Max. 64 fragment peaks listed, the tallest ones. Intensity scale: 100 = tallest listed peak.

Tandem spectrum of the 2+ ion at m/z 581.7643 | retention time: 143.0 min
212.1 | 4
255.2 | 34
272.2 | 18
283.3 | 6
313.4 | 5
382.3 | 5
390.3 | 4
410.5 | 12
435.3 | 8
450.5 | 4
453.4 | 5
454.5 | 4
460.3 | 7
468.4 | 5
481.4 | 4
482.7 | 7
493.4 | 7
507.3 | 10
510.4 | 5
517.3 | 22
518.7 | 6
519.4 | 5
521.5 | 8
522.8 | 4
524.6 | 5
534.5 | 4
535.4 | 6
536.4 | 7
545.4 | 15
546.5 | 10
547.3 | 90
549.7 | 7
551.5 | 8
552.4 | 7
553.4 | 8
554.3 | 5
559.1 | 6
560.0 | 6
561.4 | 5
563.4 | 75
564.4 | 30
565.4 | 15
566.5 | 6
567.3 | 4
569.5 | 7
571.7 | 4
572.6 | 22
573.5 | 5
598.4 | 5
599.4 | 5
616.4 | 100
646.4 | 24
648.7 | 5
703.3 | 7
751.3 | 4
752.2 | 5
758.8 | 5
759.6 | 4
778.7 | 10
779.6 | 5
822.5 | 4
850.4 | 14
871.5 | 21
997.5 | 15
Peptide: SGFPQVSM[Oxidation]FF
Estimated confidence: almost certain, 99%
Chemical formula: C55H75N11O15S
Monoisotopic mass: 1161.5165 Da
Precursor mass error: -2.1 ppm
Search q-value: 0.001
Protein: Histidine-rich glycoprotein (HRG, P04196)
Residues whose order the peaks leave open: S1-F3, P4-Q5
Ion assignments:
| m/z | ion |
|---|---|
| 616.4 | b6 |
| 547.3 | y4 |
| 646.4 | y5 |
| 517.3 | b5 |
| 871.5 | y7 |
| 997.5 | b9 |
| 850.4 | b8 |
| 460.3 | y3 |
| 313.4 | y2 |
| 599.4 | b6-NH3 |
| 598.4 | b6-H2O |
| 822.5 | a8 |

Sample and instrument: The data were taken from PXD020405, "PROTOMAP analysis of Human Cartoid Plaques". This one is from Homo sapiens. Conditions of this sample: material: carotid atherosclerotic plaque tissue; clinical group: carotid atherosclerosis; method: SDS-PAGE in-gel tryptic digest, label-free LC-MS/MS; fraction: gel band 1. The sample was digested using trypsin. Fragmentation was done with CID. Fragment tolerance: 0.5 m/z.